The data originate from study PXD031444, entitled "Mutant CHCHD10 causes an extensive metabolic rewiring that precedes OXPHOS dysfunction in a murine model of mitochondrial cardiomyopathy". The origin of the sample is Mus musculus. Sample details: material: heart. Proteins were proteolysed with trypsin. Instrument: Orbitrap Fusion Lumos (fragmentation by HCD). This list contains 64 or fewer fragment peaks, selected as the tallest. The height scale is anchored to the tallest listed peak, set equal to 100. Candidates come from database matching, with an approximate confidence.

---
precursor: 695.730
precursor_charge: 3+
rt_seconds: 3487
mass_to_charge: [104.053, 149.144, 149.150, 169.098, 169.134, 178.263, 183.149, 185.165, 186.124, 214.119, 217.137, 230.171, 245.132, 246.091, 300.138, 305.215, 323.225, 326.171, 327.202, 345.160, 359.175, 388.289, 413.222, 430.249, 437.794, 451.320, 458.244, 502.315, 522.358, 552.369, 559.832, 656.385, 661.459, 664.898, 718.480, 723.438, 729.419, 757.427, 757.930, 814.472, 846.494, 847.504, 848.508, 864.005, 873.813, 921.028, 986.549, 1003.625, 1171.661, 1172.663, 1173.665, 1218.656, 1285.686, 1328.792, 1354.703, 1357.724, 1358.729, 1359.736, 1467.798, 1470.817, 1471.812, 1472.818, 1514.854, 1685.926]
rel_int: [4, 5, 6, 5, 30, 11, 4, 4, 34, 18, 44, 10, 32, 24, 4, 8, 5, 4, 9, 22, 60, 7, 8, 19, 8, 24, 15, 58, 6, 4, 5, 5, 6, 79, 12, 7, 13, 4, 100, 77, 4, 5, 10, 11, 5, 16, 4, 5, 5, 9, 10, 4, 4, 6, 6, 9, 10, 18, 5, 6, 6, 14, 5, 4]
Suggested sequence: IMNVIGEPIDERGPIK(tmtpro) - 99%
Modifications: a TMTpro tag on K16
Calculated mass: 2084.1625 Da
Matched intensity: 74%
Backbone bonds with an ion: 13 of 15
Precursor neutral mass: 2084.168 Da
Residues the ladder does not order: P8-I9, P14-I15
Peak labels:
104.05	Imm-M
186.12	internal-NV-CO
214.12	internal-NV
217.14	a2
245.13	b2
246.09	internal-MN
305.22	whole tag
326.17	internal-PID
327.20	internal-NVI
345.16	internal-MNV
359.18	b3
430.25	a4
437.79	y5^2
451.32	y1
458.24	b4
502.32	y6^2
559.83	y7^2
656.39	y9-NH3^2
661.46	y3
664.90	y9^2
718.48	y4
729.42	y10^2
757.93	y11^2
814.47	y12^2
864.01	y13^2
921.03	y14^2
986.55	y15^2
1003.63	y6
1328.79	y9
1514.85	y11